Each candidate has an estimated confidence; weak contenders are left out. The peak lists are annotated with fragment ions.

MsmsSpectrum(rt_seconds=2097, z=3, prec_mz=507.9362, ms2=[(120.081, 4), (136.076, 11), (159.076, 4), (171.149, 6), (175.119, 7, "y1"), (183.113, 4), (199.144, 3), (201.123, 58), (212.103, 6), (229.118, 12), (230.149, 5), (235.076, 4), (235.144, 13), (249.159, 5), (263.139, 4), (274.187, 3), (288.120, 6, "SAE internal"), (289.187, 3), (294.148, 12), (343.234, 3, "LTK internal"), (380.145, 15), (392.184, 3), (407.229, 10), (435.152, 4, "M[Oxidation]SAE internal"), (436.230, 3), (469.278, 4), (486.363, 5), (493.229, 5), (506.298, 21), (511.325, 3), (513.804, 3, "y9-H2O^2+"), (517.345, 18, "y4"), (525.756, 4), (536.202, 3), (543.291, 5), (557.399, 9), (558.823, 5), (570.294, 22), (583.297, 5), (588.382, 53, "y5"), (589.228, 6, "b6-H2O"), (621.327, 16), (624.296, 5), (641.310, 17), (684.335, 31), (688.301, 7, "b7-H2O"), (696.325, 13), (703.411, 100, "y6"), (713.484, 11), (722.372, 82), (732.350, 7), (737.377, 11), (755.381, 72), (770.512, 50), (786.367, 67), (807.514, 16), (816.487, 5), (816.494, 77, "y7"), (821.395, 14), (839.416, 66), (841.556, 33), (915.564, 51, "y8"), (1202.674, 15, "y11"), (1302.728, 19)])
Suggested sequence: ATM[Oxidation]SAEVLDALTKR (firm)
Mods: oxidation on M3
Calculated monoisotopic mass: 1520.7868 Da
Error: -0.0 ppm
Observed mass: 1520.787 Da
Order not shown by the fragments: A1-M3, S4-E6, L11-K13

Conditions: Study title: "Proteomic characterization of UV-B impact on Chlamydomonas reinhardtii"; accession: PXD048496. Sample from Chlamydomonas reinhardtii. Experimental condition: material: cells, membrane-enriched pellet; treatment: control (UV-B blocked); time: 16 h; medium: High Salt Medium. Enzymatic digestion was performed using trypsin. Note that the instrument was Q Exactive HF.